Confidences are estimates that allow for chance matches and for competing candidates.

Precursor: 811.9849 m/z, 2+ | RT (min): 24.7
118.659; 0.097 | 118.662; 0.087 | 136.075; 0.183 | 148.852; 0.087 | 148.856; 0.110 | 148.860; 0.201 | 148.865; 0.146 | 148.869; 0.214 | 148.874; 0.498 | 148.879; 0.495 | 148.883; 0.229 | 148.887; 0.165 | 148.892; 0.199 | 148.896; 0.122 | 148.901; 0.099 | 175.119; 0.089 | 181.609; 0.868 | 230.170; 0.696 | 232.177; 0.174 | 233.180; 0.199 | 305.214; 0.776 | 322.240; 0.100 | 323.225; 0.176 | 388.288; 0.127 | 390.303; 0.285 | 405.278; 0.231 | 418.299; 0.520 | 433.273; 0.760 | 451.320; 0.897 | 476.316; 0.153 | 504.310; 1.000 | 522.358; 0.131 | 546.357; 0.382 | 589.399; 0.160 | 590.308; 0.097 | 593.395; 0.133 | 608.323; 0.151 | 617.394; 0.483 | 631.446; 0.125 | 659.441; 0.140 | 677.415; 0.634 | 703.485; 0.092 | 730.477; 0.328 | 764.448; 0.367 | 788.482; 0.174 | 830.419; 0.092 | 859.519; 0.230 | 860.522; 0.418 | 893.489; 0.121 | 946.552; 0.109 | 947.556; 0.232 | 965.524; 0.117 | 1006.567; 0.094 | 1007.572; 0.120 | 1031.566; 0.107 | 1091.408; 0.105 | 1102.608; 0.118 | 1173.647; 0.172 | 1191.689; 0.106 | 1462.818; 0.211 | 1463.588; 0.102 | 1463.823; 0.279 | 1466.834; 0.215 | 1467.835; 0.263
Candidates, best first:
- [TMTpro]-QAILESPEK[TMTpro] | confident, 99%
Modified residues: a TMTpro tag on the N-terminus and a TMTpro tag on K9; Molecular formula: C60[13C]14H125N13[15N]4O22; Precursor error: +1.0 ppm; Taxon: Homo sapiens
Peaks accounted for:
118.659; 0.097 [?] | 118.662; 0.087 [?] | 136.075; 0.183 [?] | 148.852; 0.087 [?] | 148.856; 0.110 [?] | 148.860; 0.201 [?] | 148.865; 0.146 [?] | 148.869; 0.214 [?] | 148.874; 0.498 [?] | 148.879; 0.495 [?] | 148.883; 0.229 [?] | 148.887; 0.165 [?] | 148.892; 0.199 [?] | 148.896; 0.122 [?] | 148.901; 0.099 [?] | 175.119; 0.089 [?] | 181.609; 0.868 [?] | 230.170; 0.696 [?] | 232.177; 0.174 [?] | 233.180; 0.199 [?] | 305.214; 0.776 [whole tag] | 322.240; 0.100 [?] | 323.225; 0.176 [?] | 388.288; 0.127 [?] | 390.303; 0.285 [?] | 405.278; 0.231 [a1] | 418.299; 0.520 [?] | 433.273; 0.760 [b1] | 451.320; 0.897 [y1] | 476.316; 0.153 [a2] | 504.310; 1.000 [b2] | 522.358; 0.131 [?] | 546.357; 0.382 [?] | 589.399; 0.160 [a3] | 590.308; 0.097 [?] | 593.395; 0.133 [?] | 608.323; 0.151 [?] | 617.394; 0.483 [b3] | 631.446; 0.125 [?] | 659.441; 0.140 [?] | 677.415; 0.634 [y3] | 703.485; 0.092 [?] | 730.477; 0.328 [b4] | 764.448; 0.367 [y4] | 788.482; 0.174 [?] | 830.419; 0.092 [?] | 859.519; 0.230 [b5] | 860.522; 0.418 [?] | 893.489; 0.121 [y5] | 946.552; 0.109 [b6] | 947.556; 0.232 [?] | 965.524; 0.117 [?] | 1006.567; 0.094 [y6] | 1007.572; 0.120 [?] | 1031.566; 0.107 [?] | 1091.408; 0.105 [?] | 1102.608; 0.118 [?] | 1173.647; 0.172 [?] | 1191.689; 0.106 [?] | 1462.818; 0.211 [?] | 1463.588; 0.102 [?] | 1463.823; 0.279 [?] | 1466.834; 0.215 [?] | 1467.835; 0.263 [?]
Likely interfering peptide: [TMTpro]-LQIENEAAK[TMTpro] (2+, m/z 812.49): 522.358: y2 | 546.357: b2 | 593.395: y3 | 659.441: b3 | 788.482: b4 | 965.524: y6 | 1031.566: b6 | 1102.608: b7 | 1173.647: b8

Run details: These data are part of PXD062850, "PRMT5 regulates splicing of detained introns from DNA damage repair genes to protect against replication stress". Taxon: Homo sapiens. The study asks why Merkel cell carcinoma cells are sensitive to PRMT5 inhibition. Cells were treated with a PRMT5 inhibitor for 4, 8 or 12 days and profiled by multiplexed TMT proteomics, alongside CRISPR screening and transcriptome analysis of detained intron splicing. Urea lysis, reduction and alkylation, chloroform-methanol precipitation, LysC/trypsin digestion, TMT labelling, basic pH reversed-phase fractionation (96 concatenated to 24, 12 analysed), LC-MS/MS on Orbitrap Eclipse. The sample: material: Merkel cell carcinoma cells. The digest was prepared with trypsin. Precursors were fragmented using HCD; instrument: Orbitrap Eclipse.